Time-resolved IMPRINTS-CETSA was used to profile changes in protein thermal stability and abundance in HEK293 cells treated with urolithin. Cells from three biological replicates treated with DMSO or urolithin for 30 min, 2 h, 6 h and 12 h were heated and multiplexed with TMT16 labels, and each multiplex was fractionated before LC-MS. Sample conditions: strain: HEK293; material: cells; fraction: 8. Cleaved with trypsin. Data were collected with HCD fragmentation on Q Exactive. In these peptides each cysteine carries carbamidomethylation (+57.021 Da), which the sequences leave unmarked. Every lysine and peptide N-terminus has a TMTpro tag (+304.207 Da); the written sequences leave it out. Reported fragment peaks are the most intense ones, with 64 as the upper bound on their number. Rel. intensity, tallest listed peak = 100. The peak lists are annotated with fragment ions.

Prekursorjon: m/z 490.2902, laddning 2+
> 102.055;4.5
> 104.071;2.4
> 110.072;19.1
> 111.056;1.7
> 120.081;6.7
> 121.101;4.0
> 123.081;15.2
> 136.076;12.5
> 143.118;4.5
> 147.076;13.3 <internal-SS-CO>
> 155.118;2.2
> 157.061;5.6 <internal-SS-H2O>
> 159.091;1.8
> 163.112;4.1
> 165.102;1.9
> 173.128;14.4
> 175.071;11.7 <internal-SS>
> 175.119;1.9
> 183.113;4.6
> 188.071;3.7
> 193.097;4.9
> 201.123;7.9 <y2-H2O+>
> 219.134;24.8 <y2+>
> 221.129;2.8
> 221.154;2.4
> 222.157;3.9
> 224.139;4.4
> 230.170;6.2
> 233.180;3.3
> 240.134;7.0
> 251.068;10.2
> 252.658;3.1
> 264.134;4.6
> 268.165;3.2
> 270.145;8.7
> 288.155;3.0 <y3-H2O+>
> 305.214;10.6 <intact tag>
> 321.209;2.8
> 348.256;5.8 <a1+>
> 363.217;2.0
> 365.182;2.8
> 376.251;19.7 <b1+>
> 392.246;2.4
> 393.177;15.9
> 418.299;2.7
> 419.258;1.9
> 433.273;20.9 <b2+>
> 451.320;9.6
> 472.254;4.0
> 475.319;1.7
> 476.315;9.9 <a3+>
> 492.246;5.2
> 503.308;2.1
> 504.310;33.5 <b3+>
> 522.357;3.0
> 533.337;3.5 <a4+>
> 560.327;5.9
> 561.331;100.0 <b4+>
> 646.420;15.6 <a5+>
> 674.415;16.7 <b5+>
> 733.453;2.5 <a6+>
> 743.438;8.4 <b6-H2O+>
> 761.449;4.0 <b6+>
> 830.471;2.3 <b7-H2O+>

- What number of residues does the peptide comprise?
  Residue count: 8.

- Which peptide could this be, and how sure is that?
  AGAGLSSL
P(correct): 99%
Alternatives: none

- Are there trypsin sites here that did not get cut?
  Zero.

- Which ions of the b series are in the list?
  b1, b2, b3, b4, b5 and b6.

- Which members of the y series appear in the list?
  y2.